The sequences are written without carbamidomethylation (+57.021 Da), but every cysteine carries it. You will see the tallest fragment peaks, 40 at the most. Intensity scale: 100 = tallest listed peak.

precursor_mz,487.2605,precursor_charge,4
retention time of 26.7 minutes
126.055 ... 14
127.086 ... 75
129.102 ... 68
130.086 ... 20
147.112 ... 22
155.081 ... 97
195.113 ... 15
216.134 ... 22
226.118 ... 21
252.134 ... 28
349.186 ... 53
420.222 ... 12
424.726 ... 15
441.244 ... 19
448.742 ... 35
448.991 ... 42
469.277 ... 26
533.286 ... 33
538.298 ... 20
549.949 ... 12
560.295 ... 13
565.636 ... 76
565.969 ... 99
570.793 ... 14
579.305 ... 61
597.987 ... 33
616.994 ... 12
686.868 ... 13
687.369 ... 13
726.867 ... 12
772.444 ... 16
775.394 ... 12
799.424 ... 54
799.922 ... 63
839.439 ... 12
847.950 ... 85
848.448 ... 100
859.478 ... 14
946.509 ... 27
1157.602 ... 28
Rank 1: PGPPPQSKPNSSFRPPQK
Confidence: near certain
Lower-ranked matches: none in contention
Mods: none | Calculated mass: 1945.0170 Da | Error: -2.1 ppm | Bonds covered: 11 of 17 | Source protein: Serine/threonine-protein kinase PAK 6 (PAK6, Q9NQU5) | Residues: 279-296 | Species: Homo sapiens | Precursor neutral mass: 1945.013 Da | Order not fixed by the main ion series: P5-Q6, S7-K8, P9-N10, F13-R14, P15-Q17
Interpreted peaks:
| m/z | ion |
|---|---|
| 127.086 | a2 |
| 129.102 | y1-H2O |
| 130.086 | y1-NH3 |
| 147.112 | y1 |
| 155.081 | b2 |
| 195.113 | internal PP |
| 216.134 | internal SK |
| 226.118 | internal PQ |
| 252.134 | b3 |
| 349.186 | b4 |
| 420.222 | internal PPPQ |
| 441.244 | internal PQSK |
| 448.742 | y16++++ |
| 448.991 | y16++++ M+1 |
| 469.277 | y4 |
| 533.286 | y14+++ |
| 538.298 | internal PPQSK |
| 565.636 | y15+++ |
| 565.969 | y15+++ M+1 |
| 570.793 | y10-NH3++ |
| 579.305 | y10++ |
| 597.987 | y16+++ |
| 616.994 | y17+++ |
| 686.868 | y12++ |
| 687.369 | y12++ M+1 |
| 772.444 | y6 |
| 799.424 | y14++ |
| 799.922 | y14++ M+1 |
| 839.439 | y15-NH3++ |
| 847.950 | y15++ |
| 848.448 | y15++ M+1 |
| 859.478 | y7 |
| 946.509 | y8 |
| 1157.602 | y10 |

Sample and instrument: The sample originates from Homo sapiens. Proteins were subjected to digestion with trypsin. Fragmentation mode: HCD.